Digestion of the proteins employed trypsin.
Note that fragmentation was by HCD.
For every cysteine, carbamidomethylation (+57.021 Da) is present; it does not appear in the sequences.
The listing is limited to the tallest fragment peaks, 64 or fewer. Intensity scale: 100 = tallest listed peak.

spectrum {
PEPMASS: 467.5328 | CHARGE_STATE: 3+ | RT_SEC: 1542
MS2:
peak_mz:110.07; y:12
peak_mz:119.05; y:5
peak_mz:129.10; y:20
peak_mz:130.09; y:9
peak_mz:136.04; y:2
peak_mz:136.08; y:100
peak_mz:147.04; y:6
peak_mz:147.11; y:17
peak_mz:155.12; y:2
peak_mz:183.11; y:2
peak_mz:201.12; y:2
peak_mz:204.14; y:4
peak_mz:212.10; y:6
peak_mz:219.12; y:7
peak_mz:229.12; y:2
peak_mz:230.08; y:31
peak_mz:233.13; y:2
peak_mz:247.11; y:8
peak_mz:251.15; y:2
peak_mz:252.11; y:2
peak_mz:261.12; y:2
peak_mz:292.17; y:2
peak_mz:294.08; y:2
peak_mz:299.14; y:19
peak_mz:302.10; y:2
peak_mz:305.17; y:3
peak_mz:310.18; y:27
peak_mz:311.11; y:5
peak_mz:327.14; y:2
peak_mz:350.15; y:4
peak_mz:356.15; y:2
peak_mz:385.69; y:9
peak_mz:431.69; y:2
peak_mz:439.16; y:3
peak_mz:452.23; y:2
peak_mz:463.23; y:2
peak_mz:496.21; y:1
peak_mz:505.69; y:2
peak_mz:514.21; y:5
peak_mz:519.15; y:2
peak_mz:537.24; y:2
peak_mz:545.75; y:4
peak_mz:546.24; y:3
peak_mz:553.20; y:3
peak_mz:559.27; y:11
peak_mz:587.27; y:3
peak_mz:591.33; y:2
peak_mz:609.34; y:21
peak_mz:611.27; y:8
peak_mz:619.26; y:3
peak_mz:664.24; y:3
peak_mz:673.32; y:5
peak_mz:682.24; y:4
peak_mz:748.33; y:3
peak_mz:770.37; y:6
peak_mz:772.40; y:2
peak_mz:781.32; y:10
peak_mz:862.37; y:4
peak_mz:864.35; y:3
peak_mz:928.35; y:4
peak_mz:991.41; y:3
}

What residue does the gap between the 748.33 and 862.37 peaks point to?
A residue mass of 114.04, that of asparagine (N), matches the observed gap of 114.04.

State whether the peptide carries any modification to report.
Yes, this peptide carries oxidation on M2.

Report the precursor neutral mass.
From (m/z − 1.00728) × 3 we get 1399.577 Da.

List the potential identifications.
  YM(+15.99)VENHGEDYK: 0.99

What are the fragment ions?
- immonium Y, 136.08
- y2, 310.18
- y1-H2O, 129.10
- y1, 147.11
- immonium H, 110.07
- y1-NH3, 130.09
- b2-CH4SO, 247.11
- y5, 611.27
- b2, 311.11
- y9^2, 545.75
- y7, 862.37
- y8, 991.41
- int(HGED), 439.16
- y10^2, 619.26
- y10-CH4SO^2, 587.27
- y6, 748.33
- y2-H2O, 292.17
- int(VE), 229.12
- int(GED), 302.10
- y7^2, 431.69
- int(VE-CO), 201.12
- int(NH), 252.11
- y9-NH3^2, 537.24
- y8^2, 496.21

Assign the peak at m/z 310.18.
m/z 310.18, ion y2, the last 2 residues (YK), charge 1+.

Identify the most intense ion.
For m/z 136.08, the assignment is immonium Y: the immonium ion of tyrosine.

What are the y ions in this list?
y1, y2, y5, y6, y7, y8, y9 and y10.

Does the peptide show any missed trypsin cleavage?
Zero.